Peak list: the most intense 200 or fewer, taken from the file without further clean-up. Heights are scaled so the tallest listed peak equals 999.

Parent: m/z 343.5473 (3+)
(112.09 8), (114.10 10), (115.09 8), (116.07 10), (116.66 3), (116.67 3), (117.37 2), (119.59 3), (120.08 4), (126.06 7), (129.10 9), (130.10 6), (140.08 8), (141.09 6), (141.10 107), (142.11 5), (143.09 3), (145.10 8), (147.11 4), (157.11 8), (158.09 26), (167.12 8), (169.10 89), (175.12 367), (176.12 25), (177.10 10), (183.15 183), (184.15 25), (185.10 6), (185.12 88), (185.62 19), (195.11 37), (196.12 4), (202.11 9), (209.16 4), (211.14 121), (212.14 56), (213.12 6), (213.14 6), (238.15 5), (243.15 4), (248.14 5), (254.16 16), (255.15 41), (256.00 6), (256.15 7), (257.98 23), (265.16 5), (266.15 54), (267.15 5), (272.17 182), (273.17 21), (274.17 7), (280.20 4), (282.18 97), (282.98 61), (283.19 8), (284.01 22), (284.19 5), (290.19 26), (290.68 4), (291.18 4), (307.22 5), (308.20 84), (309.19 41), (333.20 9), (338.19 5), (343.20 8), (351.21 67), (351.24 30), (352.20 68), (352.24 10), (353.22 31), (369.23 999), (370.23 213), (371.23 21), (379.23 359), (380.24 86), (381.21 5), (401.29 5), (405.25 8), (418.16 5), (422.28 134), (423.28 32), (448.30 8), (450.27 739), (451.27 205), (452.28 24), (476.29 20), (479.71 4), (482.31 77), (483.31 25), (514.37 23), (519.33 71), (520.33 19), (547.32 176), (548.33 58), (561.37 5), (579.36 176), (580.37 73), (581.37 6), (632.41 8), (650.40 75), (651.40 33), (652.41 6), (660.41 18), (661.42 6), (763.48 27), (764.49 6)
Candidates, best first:
1. APPLAPLPPR	98%
Formula: C49H81N13O11 | Theoretical neutral mass: 1027.6179 Da | Explained intensity: 91% | Residues whose order the peaks leave open: A1-P2
Peaks accounted for: 112.09 [immonium R-NH3], 141.10 [a2], 142.11 [a2 isotope], 157.11 [y1-H2O], 158.09 [y1-NH3], 167.12 [internal PP-CO], 169.10 [b2], 175.12 [y1], 176.12 [y1 isotope], 183.15 [internal PL-CO], 184.15 [internal PL-CO isotope], 185.12 [y3++], 185.62 [y3++ isotope], 195.11 [internal PP], 196.12 [internal PP isotope], 211.14 [internal PL], 238.15 [a3], 248.14 [b3-H2O], 254.16 [y2-H2O], 255.15 [y2-NH3], 256.15 [y2-NH3 isotope], 266.15 [b3], 267.15 [b3 isotope], 272.17 [y2], 273.17 [y2 isotope], 282.18 [internal PLA], 283.19 [internal PLA isotope], 290.19 [y5++], 290.68 [y5++ isotope], 308.20 [internal PPL], 351.21 [y3-H2O], 352.20 [y3-NH3], 369.23 [y3], 370.23 [y3 isotope], 371.23 [y3 2nd isotope], 379.23 [b4], 380.24 [b4 isotope], 405.25 [internal PLPP], 422.28 [a5], 423.28 [a5 isotope], 450.27 [b5], 451.27 [b5 isotope], 452.28 [b5 2nd isotope], 476.29 [internal PPLAP], 482.31 [y4], 483.31 [y4 isotope], 519.33 [a6], 520.33 [a6 isotope], 547.32 [b6], 548.33 [b6 isotope], 579.36 [y5], 580.37 [y5 isotope], 581.37 [y5 2nd isotope], 632.41 [a7], 650.40 [y6], 651.40 [y6 isotope], 652.41 [y6 2nd isotope], 660.41 [b7], 661.42 [b7 isotope], 763.48 [y7], 764.49 [y7 isotope]

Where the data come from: The sample was sourced from Homo sapiens. Protease: trypsin. Tandem mass spectra were obtained by HCD.